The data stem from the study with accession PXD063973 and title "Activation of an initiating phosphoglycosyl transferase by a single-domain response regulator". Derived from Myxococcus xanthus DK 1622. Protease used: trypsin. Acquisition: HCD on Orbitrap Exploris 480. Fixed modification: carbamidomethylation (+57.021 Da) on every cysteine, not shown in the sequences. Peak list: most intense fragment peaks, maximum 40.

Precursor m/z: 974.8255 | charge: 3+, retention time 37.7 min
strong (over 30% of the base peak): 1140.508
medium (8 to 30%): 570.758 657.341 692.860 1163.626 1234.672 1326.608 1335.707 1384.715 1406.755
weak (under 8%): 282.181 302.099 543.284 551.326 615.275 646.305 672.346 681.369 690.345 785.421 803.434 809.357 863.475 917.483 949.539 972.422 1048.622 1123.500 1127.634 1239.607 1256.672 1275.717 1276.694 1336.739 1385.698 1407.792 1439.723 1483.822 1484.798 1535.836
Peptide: TIAEQFLGGPIEGAVISVPAYYNDNQR (confidence 0.90)
Molecular formula: C131H200N34O42
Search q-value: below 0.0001
Order taken from the database: T1-Q5, P10-E12, G13-A14, V15-I16, S17-V18, P19-A20, Y22-R27
Ion assignments: b5 543.284, y9 2+ 570.758, b6-H2O 672.346, b6 690.345, b7-H2O 785.421, b7 803.434, y6 809.357, b9 917.483, y7 972.422, y9-NH3 1123.500, y9 1140.508, b12-NH3 1239.607, b12 1256.672, y11 1326.608, b14 1384.715
Probably mixed in: GEDLEATADVAEVVSFAVK, charge 2, m/z 975.48; its peaks: b3 302.099, y9 949.539, y12 1234.672, y14 1406.755